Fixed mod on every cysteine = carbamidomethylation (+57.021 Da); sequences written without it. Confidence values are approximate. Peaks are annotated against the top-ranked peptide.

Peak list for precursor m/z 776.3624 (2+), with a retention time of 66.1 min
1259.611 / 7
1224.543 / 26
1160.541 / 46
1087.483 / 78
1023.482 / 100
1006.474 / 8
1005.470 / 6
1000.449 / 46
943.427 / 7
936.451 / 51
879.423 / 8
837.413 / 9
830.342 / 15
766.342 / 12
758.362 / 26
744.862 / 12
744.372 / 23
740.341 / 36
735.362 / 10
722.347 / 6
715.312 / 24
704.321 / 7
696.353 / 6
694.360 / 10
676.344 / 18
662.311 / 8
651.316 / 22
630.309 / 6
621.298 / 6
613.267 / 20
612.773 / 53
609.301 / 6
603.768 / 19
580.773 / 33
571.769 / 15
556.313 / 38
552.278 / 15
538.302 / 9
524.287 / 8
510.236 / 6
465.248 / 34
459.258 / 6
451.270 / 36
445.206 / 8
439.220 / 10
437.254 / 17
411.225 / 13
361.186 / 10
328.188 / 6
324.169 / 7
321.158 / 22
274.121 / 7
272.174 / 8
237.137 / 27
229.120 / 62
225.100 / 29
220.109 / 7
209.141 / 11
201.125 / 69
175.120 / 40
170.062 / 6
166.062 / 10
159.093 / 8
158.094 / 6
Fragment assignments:
y1: 175.120
y5: 715.312
y6: 830.342
y7: 943.427
y8: 1000.449
y9: 1087.483
y10: 1224.543
y10^2: 612.773
y11^2: 662.311
b2: 229.120
b3: 328.188
b4: 465.248
b5: 552.278
b6: 609.301
b8: 837.413
y1-NH3: 158.094
y5-CH4SO: 651.316
y6-CH4SO: 766.342
y7-CH4SO: 879.423
y8-CH4SO: 936.451
y9-CH4SO: 1023.482
y10-CH4SO: 1160.541
y10-CH4SO^2: 580.773
y10-H2O^2: 603.768
y11-CH4SO: 1259.611
y11-CH4SO^2: 630.309
a2: 201.125
a4: 437.254
a5: 524.287
internal VHS: 324.169
Candidate: DIVHSGLDYTM[Oxidation]ER
P(correct): 99%
Chemical formula: C65H102N18O24S
Calculated monoisotopic mass: 1550.7035 Da
Explained intensity: 64%
Backbone bonds with an ion: 8 of 12
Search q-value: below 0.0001
Source protein: glutamate dehydrogenase [NAD(P)(+)] (692939, Q2F5R4)
Position in protein: 501-513
Species: Bombyx mori
Measured neutral mass: 1550.710 Da
Order taken from the database: D1-I2, Y9-E12

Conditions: Taxonomy: Bombyx mori. Experimental condition: material: whole animal; time: egg, freshly laid (white); stage: egg. Proteins were cut into peptides with trypsin. The measurements used Orbitrap Exploris 480 as the mass spectrometer and HCD for fragmentation.